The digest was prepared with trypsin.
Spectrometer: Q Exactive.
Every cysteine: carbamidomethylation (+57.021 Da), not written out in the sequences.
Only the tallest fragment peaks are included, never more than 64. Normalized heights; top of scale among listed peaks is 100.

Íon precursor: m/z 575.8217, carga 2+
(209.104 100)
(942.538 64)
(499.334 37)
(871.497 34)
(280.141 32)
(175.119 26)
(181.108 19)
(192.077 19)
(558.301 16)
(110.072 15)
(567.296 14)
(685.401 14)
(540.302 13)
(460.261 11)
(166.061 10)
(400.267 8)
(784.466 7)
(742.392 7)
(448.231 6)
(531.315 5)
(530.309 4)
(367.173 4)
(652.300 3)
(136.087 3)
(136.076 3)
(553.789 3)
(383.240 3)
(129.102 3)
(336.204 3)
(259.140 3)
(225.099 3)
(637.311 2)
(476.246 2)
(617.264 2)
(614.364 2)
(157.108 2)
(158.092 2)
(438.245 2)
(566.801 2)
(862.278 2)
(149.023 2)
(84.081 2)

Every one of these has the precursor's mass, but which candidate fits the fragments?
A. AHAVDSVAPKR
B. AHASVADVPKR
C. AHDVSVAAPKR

B: AHASVADVPKR.

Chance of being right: 99%
Ions assigned: 84.081: immonium K-NH3; 110.072: immonium H; 157.108: y1-H2O; 158.092: y1-NH3; 175.119: y1; 181.108: a2; 209.104: b2; 280.141: b3; 367.173: b4; 383.240: y3-NH3; 400.267: y3; 448.231: b5-H2O; 499.334: y4; 540.302: y10++; 614.364: y5; 652.300: b7; 685.401: y6; 784.466: y7; 871.497: y8; 942.538: y9